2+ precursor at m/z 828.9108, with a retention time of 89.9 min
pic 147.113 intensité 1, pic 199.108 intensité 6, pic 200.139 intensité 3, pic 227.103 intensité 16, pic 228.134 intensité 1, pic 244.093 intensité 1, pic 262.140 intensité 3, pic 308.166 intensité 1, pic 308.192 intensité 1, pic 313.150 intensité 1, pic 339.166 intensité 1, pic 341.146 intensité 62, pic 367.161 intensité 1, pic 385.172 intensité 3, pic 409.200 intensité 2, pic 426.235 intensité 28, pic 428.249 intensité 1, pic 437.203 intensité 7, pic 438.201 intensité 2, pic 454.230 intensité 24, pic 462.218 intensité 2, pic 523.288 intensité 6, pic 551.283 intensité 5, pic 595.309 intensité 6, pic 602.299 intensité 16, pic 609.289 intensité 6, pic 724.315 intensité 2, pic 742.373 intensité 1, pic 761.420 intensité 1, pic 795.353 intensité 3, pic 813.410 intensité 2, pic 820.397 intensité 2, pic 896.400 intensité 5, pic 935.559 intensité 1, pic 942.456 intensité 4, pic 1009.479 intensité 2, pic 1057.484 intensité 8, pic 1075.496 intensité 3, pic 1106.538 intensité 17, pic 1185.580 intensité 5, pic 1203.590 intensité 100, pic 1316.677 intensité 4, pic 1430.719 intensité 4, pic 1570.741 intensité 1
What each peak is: 147.113 is y1; 262.140 is y2; 462.218 is y4; 609.289 is y5; 724.315 is y6; 795.353 is y7; 896.400 is y8; 1009.479 is y9; 1106.538 is y10; 1203.590 is y11; 602.299 is y11++; 1316.677 is y12; 1430.719 is y13; 227.103 is b2; 341.146 is b3; 454.230 is b4; 551.283 is b5; 761.420 is b7; 1185.580 is y11-H2O; 437.203 is b4-NH3; 199.108 is a2; 313.150 is a3; 426.235 is a4; 523.288 is a5; 820.397 is prec-NH3++; 200.139 is int(NL-CO); 228.134 is int(NL); 244.093 is int(EN); 595.309 is int(PPLTAD)
Suggested sequence: PENLPPLTADFAEDK
ID confidence: 99%
Other possibilities: none
Elemental formula: C74H113N17O26; Backbone bonds with an ion: 12 of 14; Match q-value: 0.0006; Protein: Albumin (ALB, P02769); Organism: Bos taurus; Measured neutral mass: 1655.807 Da

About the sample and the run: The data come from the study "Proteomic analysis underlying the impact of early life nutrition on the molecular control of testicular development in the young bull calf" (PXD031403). Sample organism: Bos taurus. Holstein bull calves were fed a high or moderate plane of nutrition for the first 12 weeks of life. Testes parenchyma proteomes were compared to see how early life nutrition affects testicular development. Proteolytic enzyme: trypsin. Mass spectrometer: Q Exactive. Fragmentation method: HCD.